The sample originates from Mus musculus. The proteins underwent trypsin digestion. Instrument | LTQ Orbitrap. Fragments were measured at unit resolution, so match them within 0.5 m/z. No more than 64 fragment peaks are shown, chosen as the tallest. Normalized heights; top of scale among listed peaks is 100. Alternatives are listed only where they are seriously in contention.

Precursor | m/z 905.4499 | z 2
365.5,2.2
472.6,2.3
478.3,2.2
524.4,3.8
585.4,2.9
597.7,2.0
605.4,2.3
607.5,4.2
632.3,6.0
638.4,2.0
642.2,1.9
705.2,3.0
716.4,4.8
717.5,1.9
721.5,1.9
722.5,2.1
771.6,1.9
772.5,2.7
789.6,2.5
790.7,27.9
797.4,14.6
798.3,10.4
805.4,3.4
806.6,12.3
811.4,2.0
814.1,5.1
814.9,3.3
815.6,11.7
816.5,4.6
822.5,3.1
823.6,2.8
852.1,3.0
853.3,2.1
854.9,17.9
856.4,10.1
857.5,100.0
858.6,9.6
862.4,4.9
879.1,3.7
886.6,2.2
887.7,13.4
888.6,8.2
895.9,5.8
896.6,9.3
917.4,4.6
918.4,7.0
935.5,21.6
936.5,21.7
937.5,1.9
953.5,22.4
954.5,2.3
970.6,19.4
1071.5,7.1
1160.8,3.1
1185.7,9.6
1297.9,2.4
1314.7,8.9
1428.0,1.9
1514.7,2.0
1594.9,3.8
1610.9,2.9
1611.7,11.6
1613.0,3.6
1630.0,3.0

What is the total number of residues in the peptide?
Length: 15 residues.

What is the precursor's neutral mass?
1808.885 Da, the result of (m/z minus 1.00728) times 2.

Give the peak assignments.
y6 (857.5), b9 (953.5), b9-NH3 (936.5), b9-H2O (935.5), y7 (970.6), y14 2+ (854.9), y13-H2O 2+ (797.4), y13 2+ (806.6), y13 or b14-H2O (1611.7), y6 M+1 (858.6), y9 (1185.7), parent-H2O 2+ (896.6), y10 (1314.7), y8 (1071.5), y4 (632.3), b6-H2O (607.5), y13-NH3 (1594.9), b8-H2O (822.5), b14 (1630.0), b9 M+1 (954.5), b5-H2O (478.3), b7-NH3 (722.5), y12 (1514.7), b7-H2O (721.5), b9-NH3 M+1 (937.5)

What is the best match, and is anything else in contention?
TPPSLENTLPQC(+57.02)YQR(+6.02)
Est. probability: 99%
Other contenders: none found

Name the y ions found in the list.
y4, y6, y7, y8, y9, y10, y12, y13 and y14.

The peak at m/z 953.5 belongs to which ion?
m/z 953.5 is identified as b9, representing the first 9 residues (TPPSLENTL), charge 1+.

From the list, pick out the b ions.
b9 and b14.

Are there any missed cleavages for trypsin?
Count: 0.